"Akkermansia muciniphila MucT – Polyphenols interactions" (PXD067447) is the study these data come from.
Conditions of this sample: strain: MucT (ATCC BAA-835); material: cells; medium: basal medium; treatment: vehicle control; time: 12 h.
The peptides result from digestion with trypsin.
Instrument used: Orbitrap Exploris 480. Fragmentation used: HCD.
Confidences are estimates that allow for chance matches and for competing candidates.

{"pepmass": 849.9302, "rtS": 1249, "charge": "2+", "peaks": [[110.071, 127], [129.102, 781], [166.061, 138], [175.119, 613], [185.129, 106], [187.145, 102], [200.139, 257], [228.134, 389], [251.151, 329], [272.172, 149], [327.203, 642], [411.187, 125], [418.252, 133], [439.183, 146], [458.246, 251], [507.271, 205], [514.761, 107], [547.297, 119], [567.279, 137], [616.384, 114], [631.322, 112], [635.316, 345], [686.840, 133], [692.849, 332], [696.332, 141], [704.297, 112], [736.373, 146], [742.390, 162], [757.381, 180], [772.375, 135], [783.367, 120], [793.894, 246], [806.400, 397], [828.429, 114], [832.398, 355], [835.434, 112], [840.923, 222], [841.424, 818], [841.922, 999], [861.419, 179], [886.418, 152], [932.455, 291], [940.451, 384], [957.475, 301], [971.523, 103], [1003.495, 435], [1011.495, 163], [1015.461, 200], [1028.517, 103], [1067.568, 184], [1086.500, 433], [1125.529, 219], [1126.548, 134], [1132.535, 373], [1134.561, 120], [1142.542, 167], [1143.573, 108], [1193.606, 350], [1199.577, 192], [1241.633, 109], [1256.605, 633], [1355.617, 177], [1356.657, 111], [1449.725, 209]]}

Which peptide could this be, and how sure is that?
NLVMVNAPSPEESRR
ID confidence: highly likely

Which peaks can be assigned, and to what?
  175.119 y1
  200.139 a2
  228.134 b2
  327.203 b3
  411.187 internal PSPE
  418.252 y3
  458.246 b4
  514.761 y9 2+
  547.297 y4
  686.840 y12 2+
  736.373 y13 2+
  742.390 b7
  840.923 precursor-H2O 2+
  841.424 precursor-NH3 2+
  841.922 precursor-NH3 2+ isotope
  940.451 y8-NH3
  957.475 y8
  1011.495 y9-NH3
  1028.517 y9
  1125.529 y10-NH3
  1134.561 b11-H2O
  1142.542 y10
  1241.633 y11
  1355.617 y12-NH3

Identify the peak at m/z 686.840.
The ion y12 2+ accounts for m/z 686.840: the last 12 residues (MVNAPSPEESRR), charge 2+.

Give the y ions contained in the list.
y1, y3, y4, y8, y9, y10, y11, y12 and y13.

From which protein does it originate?
Glycosyl transferase family 51 (Amuc_1241, B2URI1), residues 473 to 487.

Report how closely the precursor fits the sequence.
The computed m/z is 849.9332; the error is therefore -3.6 ppm.